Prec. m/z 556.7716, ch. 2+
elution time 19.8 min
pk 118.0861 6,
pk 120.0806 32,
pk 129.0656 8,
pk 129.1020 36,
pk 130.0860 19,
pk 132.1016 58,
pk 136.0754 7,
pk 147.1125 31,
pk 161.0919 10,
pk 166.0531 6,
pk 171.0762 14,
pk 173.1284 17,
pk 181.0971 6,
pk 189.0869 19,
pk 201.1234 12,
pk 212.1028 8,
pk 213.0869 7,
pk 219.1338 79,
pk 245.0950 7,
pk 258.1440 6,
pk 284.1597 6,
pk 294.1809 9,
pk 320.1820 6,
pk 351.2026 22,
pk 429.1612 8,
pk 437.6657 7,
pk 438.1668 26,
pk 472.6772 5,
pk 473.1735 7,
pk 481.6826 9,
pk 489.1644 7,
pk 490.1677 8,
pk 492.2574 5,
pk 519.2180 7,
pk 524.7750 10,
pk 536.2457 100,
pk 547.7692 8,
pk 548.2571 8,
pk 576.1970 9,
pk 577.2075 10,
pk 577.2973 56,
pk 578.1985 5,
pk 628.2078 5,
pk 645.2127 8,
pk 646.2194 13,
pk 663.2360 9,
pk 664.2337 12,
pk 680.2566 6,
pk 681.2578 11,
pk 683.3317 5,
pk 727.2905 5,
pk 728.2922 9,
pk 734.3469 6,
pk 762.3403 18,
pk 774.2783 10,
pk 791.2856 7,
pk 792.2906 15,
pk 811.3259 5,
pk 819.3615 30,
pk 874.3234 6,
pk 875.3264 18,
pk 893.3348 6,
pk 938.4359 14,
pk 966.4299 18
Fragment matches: y1 +K (147.1125), y2 +F (294.1809), y3 +G (351.2026), y5 +PE (577.2973), b4 (536.2457), b6 +PE (762.3403), b7 +G (819.3615), b8 +F (966.4299), y1-H2O (129.1020), y1-NH3 (130.0860), b4-NH3 (519.2180), a6 (734.3469), a8 (938.4359), prec-H2O(2+) (547.7692), prec-NH3(2+) (548.2571), F immonium (120.0806), Y immonium (136.0754)
Proposed sequence: RTYDPEGFK
Match probability: 0.99
Mods: none
Theoretical neutral mass: 1111.5298 Da
Share of listed intensity explained: 44%
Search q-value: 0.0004
Observed mass: 1111.529 Da
Residues whose order the peaks leave open: R1-D4, P5-E6

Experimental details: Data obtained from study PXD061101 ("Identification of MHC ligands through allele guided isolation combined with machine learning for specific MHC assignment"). The biological material was derived from Homo sapiens. Conditions of this sample: strain: LP-1; material: cell line MHC class I immunopeptides; extract: 20% acetonitrile C18 elution. The spectra come from peptides that were not subjected to protease digestion. Instrument: Q Exactive, HCD.